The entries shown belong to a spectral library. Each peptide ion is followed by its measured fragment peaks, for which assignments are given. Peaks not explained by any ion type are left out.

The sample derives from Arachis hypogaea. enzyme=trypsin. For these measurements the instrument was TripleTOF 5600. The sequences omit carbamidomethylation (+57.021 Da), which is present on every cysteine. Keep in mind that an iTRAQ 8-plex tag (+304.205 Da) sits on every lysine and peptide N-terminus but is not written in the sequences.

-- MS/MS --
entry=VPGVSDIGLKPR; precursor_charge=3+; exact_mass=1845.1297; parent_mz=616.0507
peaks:
175.115 : 324 y1
254.148 : 243 int PGV
272.168 : 294 y2
404.282 : 999 b1
817.547 : 141 y4
859.497 : 226 b6
874.570 : 639 y5
987.662 : 472 y6
1189.737 : 268 y8
1442.865 : 819 y11
Confidence: high, 99%

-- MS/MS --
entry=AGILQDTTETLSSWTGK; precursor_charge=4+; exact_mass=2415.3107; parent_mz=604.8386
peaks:
332.146 : 140 int TTE
376.245 : 385 b1
433.271 : 833 b2
451.322 : 550 y1
508.344 : 755 y2
518.355 : 204 a3
546.359 : 999 b3
609.389 : 418 y3
659.452 : 338 b4
969.534 : 121 y6
Confidence: high, 99%